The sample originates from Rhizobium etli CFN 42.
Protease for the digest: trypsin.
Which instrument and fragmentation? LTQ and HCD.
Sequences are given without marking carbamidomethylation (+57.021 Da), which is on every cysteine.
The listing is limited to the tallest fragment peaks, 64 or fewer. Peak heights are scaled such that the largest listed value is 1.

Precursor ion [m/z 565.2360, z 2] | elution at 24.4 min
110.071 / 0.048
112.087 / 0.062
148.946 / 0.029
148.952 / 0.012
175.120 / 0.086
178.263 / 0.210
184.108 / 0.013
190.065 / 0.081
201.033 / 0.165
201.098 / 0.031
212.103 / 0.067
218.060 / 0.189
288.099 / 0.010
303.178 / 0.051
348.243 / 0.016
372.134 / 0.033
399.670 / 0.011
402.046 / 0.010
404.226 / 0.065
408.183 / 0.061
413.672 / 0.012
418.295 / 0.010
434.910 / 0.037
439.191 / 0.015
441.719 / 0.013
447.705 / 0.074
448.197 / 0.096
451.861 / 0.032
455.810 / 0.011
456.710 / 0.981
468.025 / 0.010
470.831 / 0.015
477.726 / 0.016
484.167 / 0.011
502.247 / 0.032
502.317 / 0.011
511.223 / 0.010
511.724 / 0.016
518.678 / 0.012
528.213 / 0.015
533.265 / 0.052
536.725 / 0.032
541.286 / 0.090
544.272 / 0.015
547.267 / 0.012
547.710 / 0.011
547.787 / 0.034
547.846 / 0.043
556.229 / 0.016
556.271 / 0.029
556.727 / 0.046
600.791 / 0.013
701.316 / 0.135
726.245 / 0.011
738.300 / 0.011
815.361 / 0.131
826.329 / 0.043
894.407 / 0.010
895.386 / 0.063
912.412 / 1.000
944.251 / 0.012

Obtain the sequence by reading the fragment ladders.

Neutral precursor mass: 1128.457 Da, from m/z 565.2360 at charge 2+.

Reading the y ions from the C-terminus, with water plus a proton (19.018) as the start:
y1 175.120: +156.102 = R
y2 303.178: +128.058 = Q
y3 404.226: +101.048 = T
y4 541.286: +137.060 = H
y5 701.316: +160.030 = C(+57.02)
y6 815.361: +114.045 = N
y7 912.412: +97.051 = P
Subtract the last y ion from the whole peptide (MH+): 217.05 = a gap that could be C(+57.02) + G

Here is the b series, read from the N-terminus and starting from a proton (1.007):
b2 218.060: +217.053 = a gap that could be C(+57.02) + G
b? 726.245: +508.185 = an unresolved gap
The gap from the last b ion to the whole peptide (MH+, less water) is 385.21, which corresponds to an unresolved gap

The steps fix [217.053]PNCHTQR, where a mass stands for residues that they leave open.

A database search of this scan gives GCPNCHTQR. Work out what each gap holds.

217.053 = GC[Carbamidomethyl] (calculated 217.052)
Calculated mass 1128.455 Da; observed 1128.457 Da.

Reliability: almost certain, 99%
Fragment ions: 175.120 y1, 303.178 y2, 404.226 y3, 541.286 y4, 701.316 y5, 815.361 y6, 408.183 y6^2+, 912.412 y7, 456.710 y7^2+, 536.725 y8^2+, 218.060 b2, 726.245 b6, 399.670 y6-NH3^2+, 894.407 y7-H2O, 895.386 y7-NH3, 447.705 y7-H2O^2+, 448.197 y7-NH3^2+, 528.213 y8-NH3^2+, 190.065 a2, 556.229 precursor-H2O^2+, 556.727 precursor-NH3^2+, 184.108 internal PN-CO, 212.103 internal PN, 372.134 internal CPN, 738.300 internal PNCHTQ, 110.071 imm. H, 112.087 imm. R-NH3